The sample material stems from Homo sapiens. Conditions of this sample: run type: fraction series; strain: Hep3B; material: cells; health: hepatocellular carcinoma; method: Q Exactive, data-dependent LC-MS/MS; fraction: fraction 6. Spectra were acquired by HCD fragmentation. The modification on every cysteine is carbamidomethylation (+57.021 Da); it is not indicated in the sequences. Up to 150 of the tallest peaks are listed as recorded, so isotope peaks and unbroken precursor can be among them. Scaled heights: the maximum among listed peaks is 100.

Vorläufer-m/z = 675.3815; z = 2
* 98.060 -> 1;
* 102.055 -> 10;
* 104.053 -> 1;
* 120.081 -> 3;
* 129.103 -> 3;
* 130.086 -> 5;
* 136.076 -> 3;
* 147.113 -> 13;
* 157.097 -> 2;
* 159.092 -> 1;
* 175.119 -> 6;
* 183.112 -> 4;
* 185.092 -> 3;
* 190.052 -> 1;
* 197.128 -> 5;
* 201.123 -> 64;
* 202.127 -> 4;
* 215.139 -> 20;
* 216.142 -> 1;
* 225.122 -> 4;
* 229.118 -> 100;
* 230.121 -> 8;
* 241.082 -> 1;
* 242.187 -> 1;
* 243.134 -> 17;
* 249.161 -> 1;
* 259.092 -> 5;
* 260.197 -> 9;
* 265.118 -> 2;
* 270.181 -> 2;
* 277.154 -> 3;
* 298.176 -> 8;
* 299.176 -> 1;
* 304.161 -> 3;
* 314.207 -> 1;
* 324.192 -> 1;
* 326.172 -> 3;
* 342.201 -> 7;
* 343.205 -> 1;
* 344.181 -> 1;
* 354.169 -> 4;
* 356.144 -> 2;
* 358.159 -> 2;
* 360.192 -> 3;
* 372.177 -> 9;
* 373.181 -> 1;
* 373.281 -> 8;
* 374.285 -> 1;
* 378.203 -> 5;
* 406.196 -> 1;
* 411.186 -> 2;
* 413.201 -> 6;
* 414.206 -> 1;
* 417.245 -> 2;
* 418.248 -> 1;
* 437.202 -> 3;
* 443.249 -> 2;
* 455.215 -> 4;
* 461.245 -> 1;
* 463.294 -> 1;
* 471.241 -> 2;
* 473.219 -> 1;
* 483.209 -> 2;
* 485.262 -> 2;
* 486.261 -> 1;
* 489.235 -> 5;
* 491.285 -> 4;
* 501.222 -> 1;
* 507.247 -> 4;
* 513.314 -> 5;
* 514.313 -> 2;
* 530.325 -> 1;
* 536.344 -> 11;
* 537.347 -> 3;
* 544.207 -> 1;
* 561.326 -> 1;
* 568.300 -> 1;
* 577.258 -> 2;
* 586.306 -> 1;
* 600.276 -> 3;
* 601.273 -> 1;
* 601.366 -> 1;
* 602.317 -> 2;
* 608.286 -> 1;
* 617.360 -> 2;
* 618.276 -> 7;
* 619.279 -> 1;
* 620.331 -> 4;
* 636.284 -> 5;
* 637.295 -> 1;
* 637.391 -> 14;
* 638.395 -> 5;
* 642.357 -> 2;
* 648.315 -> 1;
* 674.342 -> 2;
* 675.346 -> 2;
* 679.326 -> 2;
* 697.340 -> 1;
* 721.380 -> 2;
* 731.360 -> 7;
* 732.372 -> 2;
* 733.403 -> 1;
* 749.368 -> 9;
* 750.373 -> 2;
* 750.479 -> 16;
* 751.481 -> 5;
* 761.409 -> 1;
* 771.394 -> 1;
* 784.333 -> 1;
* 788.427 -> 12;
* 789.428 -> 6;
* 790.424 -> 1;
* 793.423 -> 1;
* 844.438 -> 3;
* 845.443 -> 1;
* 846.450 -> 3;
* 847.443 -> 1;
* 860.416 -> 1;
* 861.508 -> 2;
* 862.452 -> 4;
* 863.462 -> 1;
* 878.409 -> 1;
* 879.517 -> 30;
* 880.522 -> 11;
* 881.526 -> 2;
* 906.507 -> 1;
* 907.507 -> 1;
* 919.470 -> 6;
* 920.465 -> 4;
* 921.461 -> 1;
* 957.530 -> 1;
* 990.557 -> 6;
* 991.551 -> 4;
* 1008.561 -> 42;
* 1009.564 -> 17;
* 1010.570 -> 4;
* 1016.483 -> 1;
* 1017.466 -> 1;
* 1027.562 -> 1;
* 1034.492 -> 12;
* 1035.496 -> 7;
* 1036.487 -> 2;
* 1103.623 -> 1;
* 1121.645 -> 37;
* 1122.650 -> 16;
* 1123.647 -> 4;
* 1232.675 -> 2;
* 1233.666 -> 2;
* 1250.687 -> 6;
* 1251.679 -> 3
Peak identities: [(102.055, "imm(E)"), (129.103, "y1-H2O"), (130.086, "y1-NH3"), (136.076, "imm(Y)"), (147.113, "y1"), (197.128, "int LT-H2O"), (201.123, "a2"), (202.127, "a2 M+1"), (215.139, "int LT"), (216.142, "int LT M+1"), (225.122, "int EI-H2O"), (229.118, "b2"), (230.121, "b2 M+1"), (241.082, "int EE-H2O"), (242.187, "y2-H2O"), (243.134, "int EI"), (249.161, "int YI-CO"), (259.092, "int EE"), (260.197, "y2"), (265.118, "int TY"), (277.154, "int YI"), (314.207, "a3"), (324.192, "b3-H2O"), (326.172, "int ELT-H2O"), (342.201, "b3"), (343.205, "b3 M+1"), (344.181, "int ELT"), (354.169, "int EIE-H2O"), (360.192, "int LTY-H2O"), (372.177, "int EIE"), (373.181, "int EIE M+1"), (373.281, "y3"), (374.285, "y3 M+1"), (378.203, "int LTY"), (443.249, "a4"), (471.241, "b4"), (485.262, "int IEEL"), (486.261, "int IEEL M+1"), (491.285, "int LTYI"), (501.222, "int EIEE"), (507.247, "int ELTY"), (536.344, "y4"), (537.347, "y4 M+1"), (561.326, "y9^2"), (637.391, "y5"), (638.395, "y5 M+1"), (750.479, "y6"), (751.481, "y6 M+1"), (861.508, "y7-H2O"), (879.517, "y7"), (880.522, "y7 M+1"), (881.526, "y7 M+2"), (990.557, "y8-H2O"), (1008.561, "y8"), (1009.564, "y8 M+1"), (1010.570, "y8 M+2"), (1121.645, "y9"), (1122.650, "y9 M+1"), (1123.647, "y9 M+2"), (1232.675, "y10-H2O"), (1233.666, "y10-NH3"), (1250.687, "y10")]
Best candidate: VEIEELTYIIK
Confidence: almost certain, 99%
Modified residues: none | Elemental formula: C63H104N12O20 | Theoretical neutral mass: 1348.7490 Da | Bonds covered: 10 of 10 | Taxon: Homo sapiens | Observed mass: 1348.748 Da | Order not fixed by the main ion series: none